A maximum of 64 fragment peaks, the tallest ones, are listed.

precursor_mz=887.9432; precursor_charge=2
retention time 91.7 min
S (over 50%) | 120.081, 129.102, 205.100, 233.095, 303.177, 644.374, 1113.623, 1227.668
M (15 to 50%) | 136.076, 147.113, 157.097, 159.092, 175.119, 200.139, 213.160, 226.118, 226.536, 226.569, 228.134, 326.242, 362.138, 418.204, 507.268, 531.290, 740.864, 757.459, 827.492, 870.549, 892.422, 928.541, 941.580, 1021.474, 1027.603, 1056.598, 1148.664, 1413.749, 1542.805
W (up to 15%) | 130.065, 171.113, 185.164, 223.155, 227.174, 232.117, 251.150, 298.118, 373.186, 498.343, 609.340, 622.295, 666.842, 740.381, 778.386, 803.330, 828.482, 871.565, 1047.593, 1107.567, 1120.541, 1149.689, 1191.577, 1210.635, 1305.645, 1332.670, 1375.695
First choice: TMEWNGDALILIDQR
Confidence in the match: confident, 99%
Molecular formula: C77H123N21O25S
Explained intensity: 49%
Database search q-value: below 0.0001
Cleavage: one end was not made by the enzyme
Order taken from the database: T1-M2
Labelled peaks: [(175.119, "y1"), (303.177, "y2"), (418.204, "y3"), (531.290, "y4"), (644.374, "y5"), (757.459, "y6"), (870.549, "y7"), (941.580, "y8"), (1056.598, "y9"), (1113.623, "y10"), (1227.668, "y11"), (1413.749, "y12"), (1542.805, "y13"), (233.095, "b2"), (362.138, "b3"), (1210.635, "y11-NH3"), (205.100, "a2"), (227.174, "internal LI"), (159.092, "Imm-W")]

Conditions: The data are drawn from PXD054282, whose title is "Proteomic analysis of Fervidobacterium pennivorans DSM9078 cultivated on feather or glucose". The biological source of the sample is Fervidobacterium pennivorans DSM 9078. Sample conditions: strain: DSM 9078; genome: CP003260. The sample was digested using trypsin. The data come from Orbitrap Exploris 480.